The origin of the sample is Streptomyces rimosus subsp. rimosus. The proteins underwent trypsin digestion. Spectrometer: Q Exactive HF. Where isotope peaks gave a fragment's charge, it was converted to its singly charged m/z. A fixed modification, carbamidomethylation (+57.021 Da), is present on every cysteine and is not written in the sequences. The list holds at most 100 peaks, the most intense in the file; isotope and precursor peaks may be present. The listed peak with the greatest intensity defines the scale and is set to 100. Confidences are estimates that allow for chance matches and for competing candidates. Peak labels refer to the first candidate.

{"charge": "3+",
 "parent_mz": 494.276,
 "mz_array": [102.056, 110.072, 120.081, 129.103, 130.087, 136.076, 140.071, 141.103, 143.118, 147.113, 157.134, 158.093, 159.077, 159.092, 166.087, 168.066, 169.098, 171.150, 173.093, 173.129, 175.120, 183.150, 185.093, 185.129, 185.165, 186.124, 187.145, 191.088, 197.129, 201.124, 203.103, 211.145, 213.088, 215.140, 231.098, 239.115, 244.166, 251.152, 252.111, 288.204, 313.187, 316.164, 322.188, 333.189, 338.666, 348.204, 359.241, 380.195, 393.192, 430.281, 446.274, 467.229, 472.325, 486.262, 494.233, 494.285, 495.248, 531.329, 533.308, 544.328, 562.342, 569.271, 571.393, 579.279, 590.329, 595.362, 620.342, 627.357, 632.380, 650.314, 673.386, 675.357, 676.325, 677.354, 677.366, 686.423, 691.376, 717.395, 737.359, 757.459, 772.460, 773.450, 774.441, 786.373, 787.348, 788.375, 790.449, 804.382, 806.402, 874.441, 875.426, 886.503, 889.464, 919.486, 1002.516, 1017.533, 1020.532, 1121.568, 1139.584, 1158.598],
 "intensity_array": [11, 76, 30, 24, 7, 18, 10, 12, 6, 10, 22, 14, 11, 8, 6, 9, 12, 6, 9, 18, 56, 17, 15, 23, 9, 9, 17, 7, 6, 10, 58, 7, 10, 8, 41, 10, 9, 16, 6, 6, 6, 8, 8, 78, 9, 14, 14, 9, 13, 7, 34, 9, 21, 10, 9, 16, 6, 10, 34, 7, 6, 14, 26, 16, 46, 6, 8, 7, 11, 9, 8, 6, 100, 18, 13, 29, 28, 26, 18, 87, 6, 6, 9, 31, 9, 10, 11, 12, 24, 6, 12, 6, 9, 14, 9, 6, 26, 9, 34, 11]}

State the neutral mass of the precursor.
The value is 1479.806 Da, the product of (m/z − 1.00728) and 3.

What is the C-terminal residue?
Residue: arginine (R).

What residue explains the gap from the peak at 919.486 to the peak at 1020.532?
That is a gap of 101.046, so it matches threonine (T) (residue mass 101.048).

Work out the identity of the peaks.
y1 +R: 175.120
y3 +GT: 333.189
y4 +L: 446.274
y5 +S: 533.308
y6 +G: 590.329
y7 +T: 691.376
y8 +D: 806.402
y9 +L: 919.486
y10 +T: 1020.532
b2 +LP: 211.145
b5 +LHT: 562.342
b7 +LD: 790.449
y1-NH3: 158.093
y3-NH3: 316.164
y10-H2O: 1002.516
y11-H2O: 1139.584
b5-H2O: 544.328
b10-H2O: 1017.533
a2: 183.150
int(PLH): 348.204
int(HTLD): 467.229
int(PLHTLD): 677.366
imm(H): 110.072

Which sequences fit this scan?
#1 LPLHTLDTGSLGTR (prob. 0.99)